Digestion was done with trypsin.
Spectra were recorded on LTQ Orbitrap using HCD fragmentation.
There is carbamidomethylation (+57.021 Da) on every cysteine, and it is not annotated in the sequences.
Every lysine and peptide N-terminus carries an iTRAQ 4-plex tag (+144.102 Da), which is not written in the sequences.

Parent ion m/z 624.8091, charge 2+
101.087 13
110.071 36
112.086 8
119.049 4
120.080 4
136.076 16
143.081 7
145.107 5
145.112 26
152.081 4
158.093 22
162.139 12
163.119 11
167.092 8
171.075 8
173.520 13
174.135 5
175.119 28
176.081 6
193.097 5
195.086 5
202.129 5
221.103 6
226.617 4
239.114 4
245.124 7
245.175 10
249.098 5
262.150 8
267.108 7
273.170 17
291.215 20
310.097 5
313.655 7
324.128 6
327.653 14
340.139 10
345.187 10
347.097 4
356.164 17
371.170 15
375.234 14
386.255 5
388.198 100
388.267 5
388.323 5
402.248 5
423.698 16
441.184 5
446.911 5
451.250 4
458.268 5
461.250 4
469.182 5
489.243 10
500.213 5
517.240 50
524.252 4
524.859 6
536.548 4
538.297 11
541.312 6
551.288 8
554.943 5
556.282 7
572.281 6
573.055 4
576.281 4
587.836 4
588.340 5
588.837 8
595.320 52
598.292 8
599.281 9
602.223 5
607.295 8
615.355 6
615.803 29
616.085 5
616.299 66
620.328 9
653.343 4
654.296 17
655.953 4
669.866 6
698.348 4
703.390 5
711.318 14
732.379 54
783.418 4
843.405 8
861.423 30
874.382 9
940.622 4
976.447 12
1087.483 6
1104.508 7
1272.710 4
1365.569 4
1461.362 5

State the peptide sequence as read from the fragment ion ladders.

The uncharged mass of the precursor at m/z 624.8091 (2+) is 1247.604 Da.

The y ladder begins at 19.018 (water plus a proton) and is read from the C-terminus:
y1 175.119: +156.101 = R
y2 262.150: +87.031 = S
y3 375.234: +113.084 = L/I
y4 538.297: +163.063 = Y
y5 595.320: +57.023 = G
y6 732.379: +137.059 = H
y7 861.423: +129.044 = E
y8 976.447: +115.024 = D
The whole peptide (MH+) lies 272.16 above the last y ion, matching Q with the terminal +144.10

b fragments, read from the N-terminus, starting with one proton (1.007):
b1 273.170: +272.163 = Q with the terminal +144.10
b2 388.198: +115.028 = D
b3 517.240: +129.042 = E
b4 654.296: +137.056 = H
b5 711.318: +57.022 = G
b6 874.382: +163.064 = Y
Gap between the last b ion and the whole peptide (MH+, less water): 356.22 = a stretch that the mass alone does not identify

QDEHGYISR, calculated mass 1247.602 Da, is the peptide that was matched. The mass differences alone cannot distinguish L from I.

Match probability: 99%
Fragment assignments: immonium H = 110.071 | immonium R-NH3 = 112.086 | immonium Y = 136.076 | y1-NH3 = 158.093 | HG-CO internal = 167.092 | y1 = 175.119 | HG internal = 195.086 | EH-CO internal = 239.114 | y2-NH3 = 245.124 | a1 = 245.175 | EH-H2O internal = 249.098 | y2 = 262.150 | EH internal = 267.108 | b1 = 273.170 | EHG internal = 324.128 | b4++ = 327.653 | b5++ = 356.164 | b2-NH3 = 371.170 | y3 = 375.234 | b2 = 388.198 | a3 = 489.243 | b3-NH3 = 500.213 | b3 = 517.240 | y4 = 538.297 | y5 = 595.320 | p-H2O++ = 615.803 | p-NH3++ = 616.299 | b4 = 654.296 | b5 = 711.318 | y6 = 732.379 | y7-H2O = 843.405 | y7 = 861.423 | b6 = 874.382 | y8 = 976.447